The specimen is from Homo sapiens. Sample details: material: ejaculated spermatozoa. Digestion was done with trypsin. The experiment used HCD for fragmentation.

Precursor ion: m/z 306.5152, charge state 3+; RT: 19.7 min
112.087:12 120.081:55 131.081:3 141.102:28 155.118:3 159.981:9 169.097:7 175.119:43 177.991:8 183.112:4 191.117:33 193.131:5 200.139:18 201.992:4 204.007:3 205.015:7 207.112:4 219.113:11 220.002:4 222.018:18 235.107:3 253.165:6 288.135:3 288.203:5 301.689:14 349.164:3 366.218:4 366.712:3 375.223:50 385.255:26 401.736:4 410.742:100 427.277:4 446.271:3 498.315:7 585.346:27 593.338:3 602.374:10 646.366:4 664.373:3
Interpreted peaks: y1 +R at 175.12, y5 at 602.37, y5++ at 301.69, y6++ +F at 375.22, y7++ +A at 410.74, b2 +PA at 169.10, y3-NH3 at 427.28, y4-NH3 at 498.32, y5-NH3 at 585.35, y6-H2O++ at 366.22, y6-NH3++ at 366.71, y7-H2O++ at 401.74, a2 at 141.10, internal-AF-CO at 191.12, internal-FS-CO at 207.11, internal-AF at 219.11, internal-FS at 235.11, imm R-NH3 at 112.09, imm F at 120.08
Top candidate: PAFSAIRR (prob. 0.98)
Mods: none
Molecular formula: C41H68N14O10
Monoisotopic mass: 916.5243 Da
Precursor mass error: -0.6 ppm
Bond coverage: 4 of 7
Protein match: Complement C1q subcomponent subunit A (C1QA, P02745)
Residues: 115-122
Taxon: Homo sapiens
Precursor neutral mass: 916.524 Da
Order not fixed by the main ion series: S4-R7